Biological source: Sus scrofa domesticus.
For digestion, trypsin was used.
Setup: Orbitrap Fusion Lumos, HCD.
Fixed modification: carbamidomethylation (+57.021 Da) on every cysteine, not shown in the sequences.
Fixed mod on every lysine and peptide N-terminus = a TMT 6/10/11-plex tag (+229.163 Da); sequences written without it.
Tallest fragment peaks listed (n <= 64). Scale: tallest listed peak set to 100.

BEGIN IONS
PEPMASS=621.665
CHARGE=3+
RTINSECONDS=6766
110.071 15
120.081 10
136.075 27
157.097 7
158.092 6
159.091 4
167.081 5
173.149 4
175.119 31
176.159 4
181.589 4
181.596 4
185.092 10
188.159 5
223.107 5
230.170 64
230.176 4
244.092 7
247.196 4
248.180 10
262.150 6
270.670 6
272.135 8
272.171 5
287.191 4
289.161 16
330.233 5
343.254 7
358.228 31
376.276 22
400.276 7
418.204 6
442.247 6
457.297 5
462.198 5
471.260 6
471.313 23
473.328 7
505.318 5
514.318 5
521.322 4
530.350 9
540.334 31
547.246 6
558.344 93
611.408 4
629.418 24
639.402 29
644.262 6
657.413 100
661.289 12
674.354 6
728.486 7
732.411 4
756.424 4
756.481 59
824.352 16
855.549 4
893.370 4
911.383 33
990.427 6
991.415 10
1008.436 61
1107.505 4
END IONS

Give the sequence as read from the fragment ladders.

The precursor, m/z 621.665 with charge state 3+, has neutral mass 1861.973 Da.

y series, reading in from the C-terminus, initial value water plus a proton (19.018):
y1 175.119: +156.101 = R
y2 289.161: +114.042 = N
y3 418.204: +129.043 = E
y4 547.246: +129.042 = E
y5 661.289: +114.043 = N
y6 824.352: +163.063 = Y
y7 911.383: +87.031 = S
y8 1008.436: +97.053 = P
y9 1107.505: +99.069 = V
The last y ion falls 755.48 short of MH+, which corresponds to an unresolved gap

Series: b; read from: N-terminus; start: a proton (1.007):
b1 358.228: +357.221 = Q with the terminal +229.16
b2 471.313: +113.085 = L/I
b3 558.344: +87.031 = S
b4 657.413: +99.069 = V
b5 756.481: +99.068 = V
b6 855.549: +99.068 = V

The peptide in the match is QLSVVVPSYNEENR, at 1861.974 Da by calculation. Caveat: nothing in these steps tells L from I.

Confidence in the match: firm, 99%
Peak assignments:
- 136.075: Imm-Y
- 157.097: int. PS-28
- 158.092: y1-17
- 167.081: int. PS-18
- 175.119: y1
- 185.092: int. PS
- 230.170: cleaved tag
- 244.092: int. NE
- 272.135: y2-17
- 289.161: y2
- 330.233: a1
- 358.228: b1
- 418.204: y3
- 462.198: int. PSYN
- 471.313: b2
- 530.350: a3
- 540.334: b3-18
- 547.246: y4
- 558.344: b3
- 629.418: a4
- 639.402: b4-18
- 644.262: y5-17
- 657.413: b4
- 661.289: y5
- 728.486: a5
- 756.481: b5
- 824.352: y6
- 855.549: b6
- 893.370: y7-18
- 911.383: y7
- 990.427: y8-18
- 991.415: y8-17
- 1008.436: y8
- 1107.505: y9